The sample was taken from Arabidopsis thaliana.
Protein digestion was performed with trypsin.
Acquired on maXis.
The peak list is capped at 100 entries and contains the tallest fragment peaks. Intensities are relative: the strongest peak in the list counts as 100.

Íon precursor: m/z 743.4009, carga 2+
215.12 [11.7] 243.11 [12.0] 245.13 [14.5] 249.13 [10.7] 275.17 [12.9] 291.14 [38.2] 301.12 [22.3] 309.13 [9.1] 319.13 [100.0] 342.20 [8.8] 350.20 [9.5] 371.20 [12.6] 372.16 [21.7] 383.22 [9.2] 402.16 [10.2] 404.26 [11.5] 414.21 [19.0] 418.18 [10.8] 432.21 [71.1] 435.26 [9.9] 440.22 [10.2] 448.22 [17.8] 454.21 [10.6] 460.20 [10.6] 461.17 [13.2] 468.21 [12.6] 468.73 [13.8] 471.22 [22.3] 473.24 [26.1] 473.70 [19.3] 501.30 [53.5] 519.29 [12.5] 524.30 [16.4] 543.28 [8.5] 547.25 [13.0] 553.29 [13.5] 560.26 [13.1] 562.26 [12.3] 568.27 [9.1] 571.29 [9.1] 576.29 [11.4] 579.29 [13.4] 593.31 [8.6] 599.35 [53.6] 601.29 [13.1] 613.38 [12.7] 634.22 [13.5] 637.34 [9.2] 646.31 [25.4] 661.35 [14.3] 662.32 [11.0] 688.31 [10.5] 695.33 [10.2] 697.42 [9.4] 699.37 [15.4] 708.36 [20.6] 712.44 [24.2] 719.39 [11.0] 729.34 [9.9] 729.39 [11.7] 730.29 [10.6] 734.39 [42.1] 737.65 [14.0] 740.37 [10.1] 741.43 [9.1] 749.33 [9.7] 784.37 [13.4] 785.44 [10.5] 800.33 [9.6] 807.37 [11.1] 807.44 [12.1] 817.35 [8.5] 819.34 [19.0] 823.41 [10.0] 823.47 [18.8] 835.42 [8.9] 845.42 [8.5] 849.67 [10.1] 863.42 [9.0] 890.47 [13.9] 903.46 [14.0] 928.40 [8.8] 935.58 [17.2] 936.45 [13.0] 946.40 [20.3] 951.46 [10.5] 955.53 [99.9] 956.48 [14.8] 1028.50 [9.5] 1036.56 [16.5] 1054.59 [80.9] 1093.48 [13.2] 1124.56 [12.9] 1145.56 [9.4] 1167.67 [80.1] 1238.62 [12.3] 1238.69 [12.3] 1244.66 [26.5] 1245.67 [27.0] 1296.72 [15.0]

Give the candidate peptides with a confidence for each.
(+42.01)-FELVDQLTHLTK
Chance of being right: 0.85

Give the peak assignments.
y5+ (599.35); y6+ (712.44); y8+ (955.53); y9+ (1054.59); y10+ (1167.67); y11+ (1296.72); b2+ (319.13); b3+ (432.21); b5+ (646.31); y7-NH3+ (823.47); y9-NH3++ (519.29); b2-H2O+ (301.12); b3-H2O+ (414.21); a2+ (291.14); parent-H2O++ (734.39); int(ELV) (342.20)

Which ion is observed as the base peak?
The identity of the m/z 319.13 peak is b2+: the first 2 residues (FE), charge 1+.